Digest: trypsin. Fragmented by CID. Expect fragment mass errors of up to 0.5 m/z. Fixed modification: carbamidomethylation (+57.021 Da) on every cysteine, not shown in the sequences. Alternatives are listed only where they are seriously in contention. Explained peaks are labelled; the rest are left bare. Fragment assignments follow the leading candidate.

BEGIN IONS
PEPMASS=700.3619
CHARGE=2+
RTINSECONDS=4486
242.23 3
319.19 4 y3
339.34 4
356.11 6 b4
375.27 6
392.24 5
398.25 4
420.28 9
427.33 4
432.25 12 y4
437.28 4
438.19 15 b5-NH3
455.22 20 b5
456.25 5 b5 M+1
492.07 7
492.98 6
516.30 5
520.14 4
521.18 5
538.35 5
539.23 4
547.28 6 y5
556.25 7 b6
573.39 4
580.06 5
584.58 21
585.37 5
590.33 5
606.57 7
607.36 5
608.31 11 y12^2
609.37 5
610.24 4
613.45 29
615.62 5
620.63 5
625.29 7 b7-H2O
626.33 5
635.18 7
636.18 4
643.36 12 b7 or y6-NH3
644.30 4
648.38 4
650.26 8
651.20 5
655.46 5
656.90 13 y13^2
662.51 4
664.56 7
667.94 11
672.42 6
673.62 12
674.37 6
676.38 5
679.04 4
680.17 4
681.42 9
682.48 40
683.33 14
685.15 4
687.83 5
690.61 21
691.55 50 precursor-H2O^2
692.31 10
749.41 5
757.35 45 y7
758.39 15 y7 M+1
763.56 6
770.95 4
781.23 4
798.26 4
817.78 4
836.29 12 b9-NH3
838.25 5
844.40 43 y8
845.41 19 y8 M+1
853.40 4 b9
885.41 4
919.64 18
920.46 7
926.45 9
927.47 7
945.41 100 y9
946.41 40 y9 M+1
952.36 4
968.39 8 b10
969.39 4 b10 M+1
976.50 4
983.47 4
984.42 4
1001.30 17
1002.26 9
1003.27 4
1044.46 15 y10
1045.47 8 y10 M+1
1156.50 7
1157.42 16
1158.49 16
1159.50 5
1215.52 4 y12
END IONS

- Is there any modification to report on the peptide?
  No.

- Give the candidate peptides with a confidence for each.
  SPGNVTSPIDLSGR [very strong, 99%]

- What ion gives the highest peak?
  For m/z 945.41, the assignment is y9: the last 9 residues (TSPIDLSGR), charge 1+.